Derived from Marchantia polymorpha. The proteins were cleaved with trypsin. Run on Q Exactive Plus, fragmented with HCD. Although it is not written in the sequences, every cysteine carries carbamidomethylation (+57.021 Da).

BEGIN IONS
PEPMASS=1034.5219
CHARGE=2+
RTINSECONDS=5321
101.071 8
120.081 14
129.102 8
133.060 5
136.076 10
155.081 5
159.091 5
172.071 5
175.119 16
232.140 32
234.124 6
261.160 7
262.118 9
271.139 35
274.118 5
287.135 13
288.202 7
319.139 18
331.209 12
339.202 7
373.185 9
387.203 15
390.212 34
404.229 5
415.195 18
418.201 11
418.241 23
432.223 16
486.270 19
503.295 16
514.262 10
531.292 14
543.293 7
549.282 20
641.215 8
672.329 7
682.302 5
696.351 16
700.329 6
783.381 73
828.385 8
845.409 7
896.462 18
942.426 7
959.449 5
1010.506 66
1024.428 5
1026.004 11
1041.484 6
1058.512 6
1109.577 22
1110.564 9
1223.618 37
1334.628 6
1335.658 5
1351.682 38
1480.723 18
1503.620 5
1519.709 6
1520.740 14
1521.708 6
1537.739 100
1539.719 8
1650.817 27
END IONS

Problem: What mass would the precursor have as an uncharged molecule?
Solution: 2067.029 Da, i.e. (m/z − 1.00728) × 2.

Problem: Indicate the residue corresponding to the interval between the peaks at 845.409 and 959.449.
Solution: The difference is 114.040, which corresponds to asparagine (N), residue mass 114.043.

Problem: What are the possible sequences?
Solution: VGNFLGEQNVNISFMSVGR
P(correct): 0.99

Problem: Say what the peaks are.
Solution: 175.119 = y1, 232.140 = y2, 331.209 = y3, 418.241 = y4, 549.282 = y5, 696.351 = y6, 783.381 = y7, 896.462 = y8, 1010.506 = y9, 1109.577 = y10, 1223.618 = y11, 1351.682 = y12, 1480.723 = y13, 1537.739 = y14, 271.139 = b3, 531.292 = b5, 845.409 = b8, 959.449 = b9, 514.262 = b5-17, 700.329 = b7-17, 828.385 = b8-17, 942.426 = b9-17, 129.102 = a2, 503.295 = a5, 1026.004 = precursor-17^2, 172.071 = int GN, 234.124 = int NF-28, 261.160 = int FL, 262.118 = int NF, 319.139 = int GNF, 432.223 = int GNFL, 101.071 = imm(Q), 120.081 = imm(F)

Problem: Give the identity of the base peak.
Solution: m/z 1537.739 is due to y14, that is, the last 14 residues (GEQNVNISFMSVGR), charge 1+.

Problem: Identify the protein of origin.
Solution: D-3-phosphoglycerate dehydrogenase (AXG93_1333s1150, A0A176WQX5), residues 573 to 591.

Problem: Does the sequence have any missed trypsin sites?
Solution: Zero missed sites.